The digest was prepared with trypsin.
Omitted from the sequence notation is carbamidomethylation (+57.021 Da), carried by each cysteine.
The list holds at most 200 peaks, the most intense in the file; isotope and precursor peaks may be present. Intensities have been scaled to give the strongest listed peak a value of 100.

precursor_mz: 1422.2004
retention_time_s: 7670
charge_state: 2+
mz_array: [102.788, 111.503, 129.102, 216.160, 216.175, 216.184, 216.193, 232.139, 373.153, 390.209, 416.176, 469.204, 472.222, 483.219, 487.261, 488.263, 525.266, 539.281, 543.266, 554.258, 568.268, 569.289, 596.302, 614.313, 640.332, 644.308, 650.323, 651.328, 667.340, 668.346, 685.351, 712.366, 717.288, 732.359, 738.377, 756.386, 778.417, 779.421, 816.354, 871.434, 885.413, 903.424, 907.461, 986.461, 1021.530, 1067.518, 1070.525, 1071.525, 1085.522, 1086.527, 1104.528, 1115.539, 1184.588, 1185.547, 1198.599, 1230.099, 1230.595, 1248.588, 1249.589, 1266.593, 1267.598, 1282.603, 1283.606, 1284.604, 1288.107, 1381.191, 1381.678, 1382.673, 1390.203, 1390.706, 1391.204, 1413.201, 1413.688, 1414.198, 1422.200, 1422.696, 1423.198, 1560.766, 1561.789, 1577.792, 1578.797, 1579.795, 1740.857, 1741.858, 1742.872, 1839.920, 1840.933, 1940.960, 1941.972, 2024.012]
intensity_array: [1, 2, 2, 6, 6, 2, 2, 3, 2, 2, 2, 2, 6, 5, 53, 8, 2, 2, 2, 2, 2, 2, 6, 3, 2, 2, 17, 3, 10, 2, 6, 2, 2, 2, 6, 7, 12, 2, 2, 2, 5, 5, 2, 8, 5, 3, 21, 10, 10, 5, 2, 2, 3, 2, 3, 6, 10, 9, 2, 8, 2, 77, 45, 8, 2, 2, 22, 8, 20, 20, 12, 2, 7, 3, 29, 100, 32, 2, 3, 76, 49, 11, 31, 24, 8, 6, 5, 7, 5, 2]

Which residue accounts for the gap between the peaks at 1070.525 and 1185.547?
Observed 115.022, residue mass 115.027, matched to aspartate (D).

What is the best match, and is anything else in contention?
GVLN(deam)GTAAAM(ox)TVYPVVPDYEKYPGTGR, 90%

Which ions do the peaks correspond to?
mz,ion
1282.603,y11
1577.792,y14
487.261,y5
1578.797,y14 iso1
1283.606,y11 iso1
1740.857,y15
1422.200,precursor++
1741.858,y15 iso1
1381.678,y12
1070.525,y9
1390.706,precursor-CH4SO++ iso1
1390.203,precursor-CH4SO++
650.323,y6
1391.204,precursor-CH4SO++ iso2
778.417,y7
1579.795,y14 iso2
1085.522,b12-H2O
1071.525,y9 iso1
1230.595,y23++ iso1
667.340,b8-H2O
1248.588,b13-H2O
1742.872,y15 iso2
1284.604,y11 iso2
1382.673,y12 iso1
488.263,y5 iso1
986.461,b11-H2O
1266.593,b13
756.386,b9
1413.688,precursor-NH3++
1940.960,y17
596.302,b7-H2O
685.351,b8
1839.920,y16
1230.099,y23++
738.377,b9-H2O
1840.933,y16 iso1
903.424,b10
1086.527,b12-H2O iso1
1941.972,y17 iso1
885.413,b10-H2O
1414.198,precursor-NH3++ iso1
232.139,y2
614.313,b7
651.328,y6 iso1
1561.789,b16
779.421,y7 iso1
1413.201,precursor-H2O++
1249.589,b13-H2O iso1
2024.012,y18-CH4SO
525.266,b6-H2O
1267.598,b13 iso1
1115.539,y20++
907.461,y8
732.359,y13-NH3++
668.346,b8-H2O iso1
1560.766,y14-NH3
1185.547,y10
390.209,y4
129.102,a2

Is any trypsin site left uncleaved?
Yes; the enzyme missed 1, after K21.

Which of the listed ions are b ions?
b7, b8, b9, b10, b13 and b16.